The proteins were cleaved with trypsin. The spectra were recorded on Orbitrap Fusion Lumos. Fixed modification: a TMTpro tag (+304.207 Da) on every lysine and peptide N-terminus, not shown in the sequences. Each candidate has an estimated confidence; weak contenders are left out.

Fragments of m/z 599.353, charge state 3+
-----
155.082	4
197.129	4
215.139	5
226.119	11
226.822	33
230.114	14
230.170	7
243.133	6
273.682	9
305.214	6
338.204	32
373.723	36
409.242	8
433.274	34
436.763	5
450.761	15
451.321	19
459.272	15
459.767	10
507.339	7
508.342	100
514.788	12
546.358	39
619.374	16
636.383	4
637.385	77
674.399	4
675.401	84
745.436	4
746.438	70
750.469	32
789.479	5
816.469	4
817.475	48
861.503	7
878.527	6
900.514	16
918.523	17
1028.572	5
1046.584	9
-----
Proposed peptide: QLEAATQLEGK - 99%
Elemental formula: C66[13C]14H136N16[15N]4O25
Calculated monoisotopic mass: 1795.0337 Da
Share of listed intensity explained: 73%
Cleavages seen: 10 of 10
Precursor neutral mass: 1795.037 Da
Residues the ladder does not order: none
Matched peaks:
* 508.342 = y(2)
* 675.401 = b(3)
* 637.385 = y(3)
* 746.438 = b(4)
* 817.475 = b(5)
* 546.358 = b(2)
* 433.274 = b(1)
* 750.469 = y(4)
* 451.321 = y(1)
* 918.523 = b(6)
* 900.514 = b(6)-H2O
* 619.374 = y(3)-H2O
* 230.114 = int(TQ)
* 1046.584 = b(7)
* 861.503 = y(5)-NH3
* 305.214 = tag ion
* 243.133 = int(LE)
* 878.527 = y(5)
* 215.139 = int(LE-CO)
* 1028.572 = b(7)-H2O
* 789.479 = a(5)